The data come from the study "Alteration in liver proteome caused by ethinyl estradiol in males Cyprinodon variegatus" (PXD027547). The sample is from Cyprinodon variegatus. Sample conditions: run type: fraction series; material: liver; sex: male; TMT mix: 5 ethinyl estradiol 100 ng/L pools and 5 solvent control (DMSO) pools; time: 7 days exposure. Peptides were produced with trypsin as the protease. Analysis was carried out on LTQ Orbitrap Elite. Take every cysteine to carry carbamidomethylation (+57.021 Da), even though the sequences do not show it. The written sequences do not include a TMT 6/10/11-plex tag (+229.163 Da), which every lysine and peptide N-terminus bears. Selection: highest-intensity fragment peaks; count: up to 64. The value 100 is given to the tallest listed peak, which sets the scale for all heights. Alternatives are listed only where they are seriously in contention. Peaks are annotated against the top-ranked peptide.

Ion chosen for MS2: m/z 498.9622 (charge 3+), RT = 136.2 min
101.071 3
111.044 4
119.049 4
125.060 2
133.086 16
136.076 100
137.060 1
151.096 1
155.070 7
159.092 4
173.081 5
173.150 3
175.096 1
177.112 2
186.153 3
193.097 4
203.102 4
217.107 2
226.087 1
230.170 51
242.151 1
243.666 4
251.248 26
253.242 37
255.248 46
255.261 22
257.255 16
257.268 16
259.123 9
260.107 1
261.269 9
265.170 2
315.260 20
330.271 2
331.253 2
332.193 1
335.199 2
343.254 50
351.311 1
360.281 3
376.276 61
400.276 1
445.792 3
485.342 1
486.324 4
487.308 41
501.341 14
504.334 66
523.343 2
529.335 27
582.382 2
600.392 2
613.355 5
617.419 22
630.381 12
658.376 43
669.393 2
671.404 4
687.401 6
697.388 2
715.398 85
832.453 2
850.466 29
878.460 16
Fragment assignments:
y(1) +K	376.276
y(2) +Q	504.334
y(3) +L	617.419
b(1) +L	343.254
b(2) +W	529.335
b(3) +E	658.376
b(4) +G	715.398
b(5) +Y	878.460
y(2)-H2O	486.324
y(2)-NH3	487.308
y(3)-NH3	600.392
b(4)-H2O	697.388
a(1)	315.260
a(2)	501.341
a(3)	630.381
a(4)	687.401
a(5)	850.466
int. LQ	242.151
Q immonium	101.071
Y immonium	136.076
W immonium	159.092
intact tag	230.170
Best hit: LWEGYLQK (0.99)
Elemental formula: C66[13C]8H113N13[15N]2O17
Monoisotopic mass: 1493.8648 Da
Precursor mass error: -0.0 ppm
Explained intensity: 70%
Bonds covered: 7 of 7
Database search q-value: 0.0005
From protein: Glutathione S-transferase rho (A0A3Q2E7J5)
Residues: 191-198